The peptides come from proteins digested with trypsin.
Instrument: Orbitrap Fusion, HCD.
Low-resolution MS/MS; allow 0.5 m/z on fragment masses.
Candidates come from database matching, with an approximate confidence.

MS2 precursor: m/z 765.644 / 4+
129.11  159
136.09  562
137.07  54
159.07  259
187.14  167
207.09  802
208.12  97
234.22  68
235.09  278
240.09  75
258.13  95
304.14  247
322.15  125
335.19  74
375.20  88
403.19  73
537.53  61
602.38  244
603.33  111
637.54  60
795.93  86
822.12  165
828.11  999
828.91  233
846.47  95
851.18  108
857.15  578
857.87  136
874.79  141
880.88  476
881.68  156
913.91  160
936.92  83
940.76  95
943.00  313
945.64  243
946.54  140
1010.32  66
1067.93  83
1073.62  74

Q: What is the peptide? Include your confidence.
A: AYSVASPSYDEKLDFLSIKVEDGPLTSK - confident

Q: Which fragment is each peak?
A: 234.22 (y2); 335.19 (y3); 602.38 (y6); 846.47 (y8); 1073.62 (y10); 537.53 (y10^2); 637.54 (y12^2); 1010.32 (y18^2); 1067.93 (y19^2); 828.11 (y22^3); 857.15 (y23^3); 913.91 (y25^3); 235.09 (b2); 322.15 (b3); 129.11 (y1-H2O); 304.14 (b3-H2O); 403.19 (b4-H2O); 207.09 (a2); 945.64 (y9 or y17^2); 136.09 (imm. Y); 603.33 (y6 M+1)

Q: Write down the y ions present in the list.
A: y2, y3, y6, y8, y10, y12, y18, y19, y22, y23 and y25.

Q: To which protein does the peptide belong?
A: ferredoxin--NADP(+) reductase (HKX05_00145, A0A7Y7QWQ4, Sphingomonas sanguinis), residues 65 to 92 (shared; other genes: 4).

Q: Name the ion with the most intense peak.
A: The ion observed at m/z 828.11 is y22^3. It represents the last 22 residues (PSYDEKLDFLSIKVEDGPLTSK), charge 3+.

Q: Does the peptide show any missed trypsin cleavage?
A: 2 missed: after K12 and K19.